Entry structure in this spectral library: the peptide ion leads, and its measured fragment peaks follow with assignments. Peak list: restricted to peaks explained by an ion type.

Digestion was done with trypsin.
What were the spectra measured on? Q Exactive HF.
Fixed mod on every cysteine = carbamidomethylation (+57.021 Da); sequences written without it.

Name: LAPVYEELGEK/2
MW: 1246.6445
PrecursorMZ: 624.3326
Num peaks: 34
102.06 6 imm. E
129.10 12 y1-H2O
130.09 6 y1-NH3
136.08 13 imm. Y
141.10 3 int. AP-CO
147.11 12 y1
157.13 27 a2
169.10 4 int. AP
169.13 100 int. PV-CO
185.13 17 b2
187.07 2 int. GE
197.13 45 int. PV
215.14 3 int. EL-CO
243.13 3 int. EL
258.15 2 y2-H2O
268.17 2 int. APV
276.16 3 y2
282.18 2 b3
293.11 4 int. YE
333.18 10 y3
360.19 5 int. PVY
422.16 5 int. YEE
446.26 8 y4
489.23 3 int. PVYE
532.27 25 y9++
575.30 8 y5
618.28 3 int. PVYEE
686.33 2 y6-H2O
704.35 9 y6
731.36 2 int. PVYEEL
849.40 2 y7-H2O
867.41 56 y7
966.48 19 y8
1063.53 10 y9
Reliability: almost certain, 99%

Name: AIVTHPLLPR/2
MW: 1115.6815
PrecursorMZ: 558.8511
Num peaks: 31
86.10 32 imm. L/I
110.07 42 imm. H
112.09 2 imm. R-NH3
157.13 44 a2
173.13 4 int. VT-CO
175.12 10 y1
185.13 46 b2
201.12 9 int. VT
211.12 6 int. TH-CO
211.14 4 int. PL
221.10 2 int. TH-H2O
239.11 15 int. TH
255.15 10 y2-NH3
272.17 11 y2
284.20 9 b3
298.20 6 y5++
320.17 4 int. VTH-H2O
324.23 2 int. PLL
338.18 6 int. VTH
385.25 7 b4
417.25 6 y7++
466.79 7 y8++
494.31 7 a5
498.34 4 y4
504.29 4 b5-H2O
522.31 3 b5
523.33 3 y9++
578.37 2 y5-NH3
595.39 100 y5
833.50 25 y7
932.57 17 y8
Reliability: almost certain, 99%

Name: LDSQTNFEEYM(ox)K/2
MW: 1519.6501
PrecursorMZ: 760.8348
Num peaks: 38
120.08 10 imm. F
129.10 42 y1-H2O
130.09 23 y1-NH3
136.08 19 imm. Y
147.11 41 y1
175.07 8 int. DS-CO
198.09 11 int. SQ-H2O
201.12 47 a2
203.07 11 int. DS
216.10 65 int. SQ
229.12 100 b2
230.15 14 y2-CH4SO
294.15 45 y2
298.14 11 b3-H2O
299.14 9 int. SQT-H2O
316.15 16 b3
317.15 12 int. SQT
393.21 21 y3-CH4SO
426.20 12 b4-H2O
457.21 48 y3
522.26 12 y4-CH4SO
568.24 11 y4-H2O
586.26 38 y4
594.26 8 y9-H2O++
651.30 19 y5-CH4SO
697.29 11 y5-H2O
715.30 29 y5
798.37 20 y6-CH4SO
862.36 32 y6
912.41 30 y7-CH4SO
976.41 38 y7
1013.46 51 y8-CH4SO
1077.46 53 y8
1141.51 8 y9-CH4SO
1228.55 14 y10-CH4SO
1292.55 10 y10
1343.57 8 y11-CH4SO
1407.57 10 y11
Reliability: almost certain, 99%